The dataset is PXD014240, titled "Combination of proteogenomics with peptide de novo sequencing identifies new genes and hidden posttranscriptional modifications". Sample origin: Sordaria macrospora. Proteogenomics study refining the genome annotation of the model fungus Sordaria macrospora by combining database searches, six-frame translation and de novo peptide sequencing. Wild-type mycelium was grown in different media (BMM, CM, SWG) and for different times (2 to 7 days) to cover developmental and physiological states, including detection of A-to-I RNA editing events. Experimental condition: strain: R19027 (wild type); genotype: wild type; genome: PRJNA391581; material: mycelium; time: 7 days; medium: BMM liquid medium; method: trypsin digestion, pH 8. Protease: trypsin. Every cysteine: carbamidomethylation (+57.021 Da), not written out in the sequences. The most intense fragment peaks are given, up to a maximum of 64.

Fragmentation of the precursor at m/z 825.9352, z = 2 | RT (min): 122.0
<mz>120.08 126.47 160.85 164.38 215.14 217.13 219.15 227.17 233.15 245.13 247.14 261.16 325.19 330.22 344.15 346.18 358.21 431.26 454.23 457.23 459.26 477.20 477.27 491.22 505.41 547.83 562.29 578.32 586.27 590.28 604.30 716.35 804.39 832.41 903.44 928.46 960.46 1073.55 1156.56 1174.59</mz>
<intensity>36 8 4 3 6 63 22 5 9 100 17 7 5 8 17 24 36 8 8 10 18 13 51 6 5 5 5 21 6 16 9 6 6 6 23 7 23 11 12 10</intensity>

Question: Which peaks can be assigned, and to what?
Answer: y2 +IT at 233.15, y4 +PF at 477.27, y5 +T at 578.32, b2 +FV at 247.14, b4 +DD at 477.20, b5 +L at 590.28, b7 +LE at 832.41, b8 +A at 903.44, b9 +G at 960.46, b10 +I at 1073.55, b11 +T at 1174.59, y2-18 at 215.14, y4-18 at 459.26, a2 at 219.15, PF-28 internal at 217.13, LL internal at 227.17, PF internal at 245.13, FI internal at 261.16, DDL internal at 344.15, TPF internal at 346.18, DDLL internal at 457.23, imm F at 120.08

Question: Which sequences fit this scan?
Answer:
#1 FVDDLLEAGITPFIT | 0.99

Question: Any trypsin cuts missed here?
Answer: Count: 0.

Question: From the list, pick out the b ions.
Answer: b2, b4, b5, b7, b8, b9, b10 and b11.

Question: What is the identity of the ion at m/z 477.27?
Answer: The signal at m/z 477.27 is annotated y4: the last 4 residues (PFIT), charge 1+.